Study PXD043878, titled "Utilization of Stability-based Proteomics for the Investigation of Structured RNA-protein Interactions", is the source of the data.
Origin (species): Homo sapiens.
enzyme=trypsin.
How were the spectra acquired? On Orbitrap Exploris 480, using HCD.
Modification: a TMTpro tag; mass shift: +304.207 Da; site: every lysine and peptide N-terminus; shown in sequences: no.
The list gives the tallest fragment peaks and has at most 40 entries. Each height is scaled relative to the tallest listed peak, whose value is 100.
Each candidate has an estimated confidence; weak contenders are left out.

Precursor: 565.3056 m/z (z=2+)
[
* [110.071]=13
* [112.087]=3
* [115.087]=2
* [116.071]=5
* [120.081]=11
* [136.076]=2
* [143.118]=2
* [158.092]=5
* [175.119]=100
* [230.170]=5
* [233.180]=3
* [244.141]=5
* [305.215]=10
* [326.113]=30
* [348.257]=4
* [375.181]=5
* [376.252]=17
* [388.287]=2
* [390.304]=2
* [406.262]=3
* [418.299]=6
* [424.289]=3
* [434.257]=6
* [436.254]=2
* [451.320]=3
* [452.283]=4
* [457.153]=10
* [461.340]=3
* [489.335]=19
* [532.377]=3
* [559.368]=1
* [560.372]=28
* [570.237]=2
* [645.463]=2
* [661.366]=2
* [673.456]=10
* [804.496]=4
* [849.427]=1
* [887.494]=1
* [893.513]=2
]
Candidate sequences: {"ALAIMC(+47.98)R": "90%"}
Calculated monoisotopic mass: 1128.5956 Da
Mass error: +0.9 ppm
Intensity explained: 74%
Bond coverage: 6 of 6
Protein match: Poly(U)-binding-splicing factor PUF60 (PUF60, Q9UHX1)
Residues: 124-130
Taxon: Homo sapiens
Annotated peaks: y1 175.119, y2 326.113, y3 457.153, y4 570.237, b1 376.252, b2 489.335, b3 560.372, b4 673.456, b5 804.496, y1-NH3 158.092, a1 348.257, a2 461.340, a3 532.377, a4 645.463, R-NH3 immonium 112.087, tag ion 305.215